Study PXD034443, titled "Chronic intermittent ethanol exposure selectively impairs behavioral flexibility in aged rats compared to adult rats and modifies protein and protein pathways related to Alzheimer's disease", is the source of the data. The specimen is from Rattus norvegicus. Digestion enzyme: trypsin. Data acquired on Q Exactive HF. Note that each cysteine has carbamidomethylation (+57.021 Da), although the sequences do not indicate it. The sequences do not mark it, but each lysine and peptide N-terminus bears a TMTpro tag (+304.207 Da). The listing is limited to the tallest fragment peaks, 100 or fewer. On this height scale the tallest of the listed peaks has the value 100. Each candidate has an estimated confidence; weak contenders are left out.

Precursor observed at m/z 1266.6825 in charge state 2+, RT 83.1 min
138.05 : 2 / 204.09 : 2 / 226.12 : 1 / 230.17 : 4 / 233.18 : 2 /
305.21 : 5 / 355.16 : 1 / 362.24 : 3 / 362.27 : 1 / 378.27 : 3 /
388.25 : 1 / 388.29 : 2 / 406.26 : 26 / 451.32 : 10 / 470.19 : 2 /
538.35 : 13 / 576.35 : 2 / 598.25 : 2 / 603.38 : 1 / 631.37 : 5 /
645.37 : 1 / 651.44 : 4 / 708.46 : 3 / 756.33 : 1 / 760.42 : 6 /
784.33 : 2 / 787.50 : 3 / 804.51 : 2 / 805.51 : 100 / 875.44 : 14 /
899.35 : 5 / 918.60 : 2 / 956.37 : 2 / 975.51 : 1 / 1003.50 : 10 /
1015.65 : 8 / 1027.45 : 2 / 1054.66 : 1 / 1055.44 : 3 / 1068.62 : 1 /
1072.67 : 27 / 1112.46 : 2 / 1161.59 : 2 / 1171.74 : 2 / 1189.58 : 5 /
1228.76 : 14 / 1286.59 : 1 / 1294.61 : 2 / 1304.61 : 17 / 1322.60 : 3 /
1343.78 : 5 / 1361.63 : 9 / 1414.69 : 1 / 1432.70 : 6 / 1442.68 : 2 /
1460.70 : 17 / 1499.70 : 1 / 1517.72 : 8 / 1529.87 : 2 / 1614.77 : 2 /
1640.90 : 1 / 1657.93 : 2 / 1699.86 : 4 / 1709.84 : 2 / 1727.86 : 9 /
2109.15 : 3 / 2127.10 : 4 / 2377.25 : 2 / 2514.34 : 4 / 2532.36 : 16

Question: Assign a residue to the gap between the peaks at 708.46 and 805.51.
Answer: Subtraction gives 97.05, which matches the residue mass of proline (P) (97.05).

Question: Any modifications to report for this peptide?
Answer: Nope.

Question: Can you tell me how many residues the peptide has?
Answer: Residues: 18.

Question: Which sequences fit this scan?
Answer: TPQEDQWDGVGPIPGLSK - 0.99

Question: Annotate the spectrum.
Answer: 226.12 = int PQ, 305.21 = tag ion, 355.16 = int PQE, 378.27 = a1, 406.26 = b1, 451.32 = y1, 470.19 = int PQED, 538.35 = y2, 598.25 = int PQEDQ, 603.38 = a3, 631.37 = b3, 651.44 = y3, 708.46 = y4, 760.42 = b4, 784.33 = int PQEDQW, 787.50 = y5-H2O, 805.51 = y5, 875.44 = b5, 918.60 = y6, 975.51 = a6, 1003.50 = b6, 1015.65 = y7, 1054.66 = y8-H2O, 1072.67 = y8, 1161.59 = a7, 1171.74 = y9, 1189.58 = b7, 1228.76 = y10, 1286.59 = b8-H2O, 1304.61 = b8, 1343.78 = y11, 1361.63 = b9, 1432.70 = a10, 1442.68 = b10-H2O, 1460.70 = b10, 1499.70 = b11-H2O, 1517.72 = b11, 1529.87 = y12, 1614.77 = b12, 1640.90 = y13-NH3, 1657.93 = y13, 1699.86 = a13, 1709.84 = b13-H2O, 1727.86 = b13, 2127.10 = y17, 2532.36 = p

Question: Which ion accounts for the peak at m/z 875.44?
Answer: m/z 875.44, ion b5, the first 5 residues (TPQED), charge 1+.